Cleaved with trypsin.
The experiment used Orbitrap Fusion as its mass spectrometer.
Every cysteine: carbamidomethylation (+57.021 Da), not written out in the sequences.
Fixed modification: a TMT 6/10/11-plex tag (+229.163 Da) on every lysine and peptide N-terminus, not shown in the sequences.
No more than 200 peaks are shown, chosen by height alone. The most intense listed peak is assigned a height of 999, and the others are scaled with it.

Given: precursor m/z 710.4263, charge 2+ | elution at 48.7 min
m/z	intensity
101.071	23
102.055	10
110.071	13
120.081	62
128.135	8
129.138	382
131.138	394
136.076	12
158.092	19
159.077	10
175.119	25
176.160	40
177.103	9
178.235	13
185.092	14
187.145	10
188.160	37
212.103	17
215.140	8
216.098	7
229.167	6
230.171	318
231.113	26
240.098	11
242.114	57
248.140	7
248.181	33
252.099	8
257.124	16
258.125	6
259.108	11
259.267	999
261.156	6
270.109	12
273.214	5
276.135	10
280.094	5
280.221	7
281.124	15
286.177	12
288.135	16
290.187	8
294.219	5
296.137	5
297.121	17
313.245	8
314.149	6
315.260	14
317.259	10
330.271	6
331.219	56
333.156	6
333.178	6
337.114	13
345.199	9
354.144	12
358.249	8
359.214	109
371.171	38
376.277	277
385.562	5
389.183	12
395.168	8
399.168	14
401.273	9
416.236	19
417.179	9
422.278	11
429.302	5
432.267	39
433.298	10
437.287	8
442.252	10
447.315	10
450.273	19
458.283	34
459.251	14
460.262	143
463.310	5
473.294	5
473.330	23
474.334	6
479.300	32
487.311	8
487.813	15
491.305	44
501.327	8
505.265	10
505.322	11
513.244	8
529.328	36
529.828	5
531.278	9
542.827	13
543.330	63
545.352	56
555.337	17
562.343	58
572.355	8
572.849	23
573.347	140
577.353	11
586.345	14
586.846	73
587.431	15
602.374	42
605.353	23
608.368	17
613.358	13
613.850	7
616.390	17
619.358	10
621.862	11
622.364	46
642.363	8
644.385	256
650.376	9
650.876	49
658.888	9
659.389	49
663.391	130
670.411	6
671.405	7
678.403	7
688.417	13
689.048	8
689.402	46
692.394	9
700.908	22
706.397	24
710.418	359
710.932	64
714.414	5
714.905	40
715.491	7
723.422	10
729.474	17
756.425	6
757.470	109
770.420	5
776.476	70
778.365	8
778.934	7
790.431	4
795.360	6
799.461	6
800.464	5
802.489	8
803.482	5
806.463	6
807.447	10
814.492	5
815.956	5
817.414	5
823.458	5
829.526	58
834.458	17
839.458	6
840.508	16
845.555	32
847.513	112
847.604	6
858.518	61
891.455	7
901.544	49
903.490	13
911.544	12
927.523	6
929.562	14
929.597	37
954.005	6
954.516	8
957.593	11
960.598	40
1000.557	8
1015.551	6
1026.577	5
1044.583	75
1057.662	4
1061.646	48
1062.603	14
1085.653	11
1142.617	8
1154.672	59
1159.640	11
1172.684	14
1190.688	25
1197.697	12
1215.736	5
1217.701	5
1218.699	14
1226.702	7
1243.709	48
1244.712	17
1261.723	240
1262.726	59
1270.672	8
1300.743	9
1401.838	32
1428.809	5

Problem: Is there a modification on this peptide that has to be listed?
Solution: No, nothing to report.

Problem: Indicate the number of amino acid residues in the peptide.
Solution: 9 amino acid residues.

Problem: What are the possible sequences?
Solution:
1. ETIAITADK (confidence 0.99)

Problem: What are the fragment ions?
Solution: 376.277 [y1], 491.305 [y2], 562.343 [y3], 663.391 [y4], 776.476 [y5], 847.513 [y6], 960.598 [y7], 1061.646 [y8], 359.214 [b1], 460.262 [b2], 573.347 [b3], 644.385 [b4], 757.470 [b5], 858.518 [b6], 929.562 [b7], 1044.583 [b8], 473.294 [y2-H2O], 442.252 [b2-H2O], 555.337 [b3-H2O], 840.508 [b6-H2O], 911.544 [b7-H2O], 1026.577 [b8-H2O], 331.219 [a1], 432.267 [a2], 545.352 [a3], 616.390 [a4], 729.474 [a5], 286.177 [int(TIA)], 102.055 [imm(E)], 230.171 [whole tag], 128.135 [reporter ion], 129.138 [reporter ion], 131.138 [reporter ion]

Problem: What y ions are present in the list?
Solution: y1, y2, y3, y4, y5, y6, y7 and y8.

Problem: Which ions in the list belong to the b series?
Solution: b1, b2, b3, b4, b5, b6, b7 and b8.

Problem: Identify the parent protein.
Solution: Putative ribosomal RNA large subunit methyltransferase YwbD (ywbD, P39587), residues 324 to 332.

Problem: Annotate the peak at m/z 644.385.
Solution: m/z 644.385: b4, the first 4 residues (ETIA), charge 1+.